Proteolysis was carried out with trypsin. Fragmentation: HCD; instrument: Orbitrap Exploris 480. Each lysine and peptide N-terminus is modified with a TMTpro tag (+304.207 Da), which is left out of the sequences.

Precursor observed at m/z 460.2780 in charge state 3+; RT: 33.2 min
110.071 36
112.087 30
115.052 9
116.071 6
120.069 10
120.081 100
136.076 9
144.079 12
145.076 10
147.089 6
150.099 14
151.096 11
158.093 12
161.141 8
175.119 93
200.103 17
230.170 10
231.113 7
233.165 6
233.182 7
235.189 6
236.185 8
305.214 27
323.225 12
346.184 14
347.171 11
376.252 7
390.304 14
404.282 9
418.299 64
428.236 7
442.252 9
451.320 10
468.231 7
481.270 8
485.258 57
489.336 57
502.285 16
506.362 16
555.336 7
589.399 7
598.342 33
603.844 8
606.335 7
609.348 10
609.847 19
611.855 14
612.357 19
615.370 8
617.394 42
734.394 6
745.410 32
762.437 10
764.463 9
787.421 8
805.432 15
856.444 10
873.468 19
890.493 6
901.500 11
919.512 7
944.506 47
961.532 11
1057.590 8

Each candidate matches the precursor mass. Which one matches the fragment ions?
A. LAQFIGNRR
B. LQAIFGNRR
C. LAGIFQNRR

Choice A, LAQFIGNRR. Count of matched b and y ions: 11 for A, 7 for B and 6 for C.

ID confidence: 99%
Peak labels: 112.087 (imm R-NH3), 120.081 (imm F), 158.093 (y1-NH3), 175.119 (y1), 200.103 (internal AQ), 305.214 (cleaved tag), 347.171 (internal AQF), 390.304 (a1), 418.299 (b1), 428.236 (y3-NH3), 481.270 (y8^2+), 485.258 (y4-NH3), 489.336 (b2), 502.285 (y4), 589.399 (a3), 598.342 (y5-NH3), 615.370 (y5), 617.394 (b3), 745.410 (y6-NH3), 762.437 (y6), 764.463 (b4), 873.468 (y7-NH3), 890.493 (y7), 944.506 (y8-NH3), 961.532 (y8)